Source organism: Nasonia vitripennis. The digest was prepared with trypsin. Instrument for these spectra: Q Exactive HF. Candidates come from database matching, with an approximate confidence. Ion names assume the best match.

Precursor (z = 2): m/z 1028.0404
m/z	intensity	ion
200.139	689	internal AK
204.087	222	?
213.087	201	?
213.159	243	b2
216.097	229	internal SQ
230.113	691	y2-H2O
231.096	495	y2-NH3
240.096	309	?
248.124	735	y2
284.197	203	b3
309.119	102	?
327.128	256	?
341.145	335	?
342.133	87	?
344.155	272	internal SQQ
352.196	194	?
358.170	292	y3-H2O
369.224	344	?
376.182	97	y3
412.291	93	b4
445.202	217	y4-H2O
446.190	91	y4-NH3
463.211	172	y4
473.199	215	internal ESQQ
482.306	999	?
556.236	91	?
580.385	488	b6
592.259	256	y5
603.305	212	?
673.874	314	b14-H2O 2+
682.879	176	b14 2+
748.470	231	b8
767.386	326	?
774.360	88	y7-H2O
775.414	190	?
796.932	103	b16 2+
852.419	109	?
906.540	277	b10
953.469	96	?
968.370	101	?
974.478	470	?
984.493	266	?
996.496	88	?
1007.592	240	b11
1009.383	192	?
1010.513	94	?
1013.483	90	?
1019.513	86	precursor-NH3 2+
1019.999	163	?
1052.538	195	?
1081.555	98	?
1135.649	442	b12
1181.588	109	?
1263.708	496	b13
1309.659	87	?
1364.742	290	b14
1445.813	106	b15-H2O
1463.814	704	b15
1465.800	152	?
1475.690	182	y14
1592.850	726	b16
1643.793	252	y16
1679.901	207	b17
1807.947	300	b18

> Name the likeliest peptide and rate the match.
* VLAKPAPASATQQTVESQQT (confidence 99%)

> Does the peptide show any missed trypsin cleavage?
There are none.

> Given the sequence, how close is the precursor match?
The m/z calculates to 1028.0395, so the error is +0.9 ppm.

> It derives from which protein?
ascorbate ferrireductase (transmembrane) (100216461, A0A7M6UCI9), residues 222 to 241.